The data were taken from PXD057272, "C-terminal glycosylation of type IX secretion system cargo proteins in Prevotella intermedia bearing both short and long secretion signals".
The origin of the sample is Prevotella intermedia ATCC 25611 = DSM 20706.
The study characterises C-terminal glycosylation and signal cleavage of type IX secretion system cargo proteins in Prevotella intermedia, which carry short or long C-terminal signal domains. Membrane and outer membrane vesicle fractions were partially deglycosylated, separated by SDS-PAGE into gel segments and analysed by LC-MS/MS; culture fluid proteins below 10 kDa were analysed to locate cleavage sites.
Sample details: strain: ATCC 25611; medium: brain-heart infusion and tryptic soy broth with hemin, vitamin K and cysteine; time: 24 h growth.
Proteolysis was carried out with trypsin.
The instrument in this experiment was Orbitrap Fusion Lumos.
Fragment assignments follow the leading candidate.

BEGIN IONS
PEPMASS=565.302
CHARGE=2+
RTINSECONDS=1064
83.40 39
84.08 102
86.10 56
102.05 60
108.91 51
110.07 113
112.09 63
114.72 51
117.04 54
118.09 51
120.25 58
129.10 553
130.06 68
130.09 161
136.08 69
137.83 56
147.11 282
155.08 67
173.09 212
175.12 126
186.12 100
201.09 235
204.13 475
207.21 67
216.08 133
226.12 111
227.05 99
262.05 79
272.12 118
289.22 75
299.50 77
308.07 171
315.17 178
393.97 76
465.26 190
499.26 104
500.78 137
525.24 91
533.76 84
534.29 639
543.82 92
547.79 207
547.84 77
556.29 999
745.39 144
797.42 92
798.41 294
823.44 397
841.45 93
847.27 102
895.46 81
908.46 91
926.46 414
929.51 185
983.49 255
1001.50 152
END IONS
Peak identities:
* 147.11 = y1 +K
* 204.13 = y2 +G
* 745.39 = y6
* 929.51 = y8 +AL
* 465.26 = y8++
* 500.78 = y9++ +A
* 201.09 = b2 +EA
* 272.12 = b3 +A
* 798.41 = b7
* 926.46 = b8 +Q
* 983.49 = b9 +G
* 129.10 = y1-H2O
* 130.09 = y1-NH3
* 186.12 = y2-H2O
* 315.17 = y3-NH3
* 841.45 = y7-NH3
* 908.46 = b8-H2O
* 102.05 = a1
* 173.09 = a2
* 556.29 = precursor-H2O++
* 84.08 = immonium K-NH3
* 86.10 = immonium L/I
* 112.09 = immonium R-NH3
Ranking:
#1 EAALRQEQGK (confidence 99%)
Modified residues: none; Molecular formula: C46H80N16O17; Calculated mass: 1128.5887 Da; Matched intensity: 59%; Residues whose order the peaks leave open: R5-E7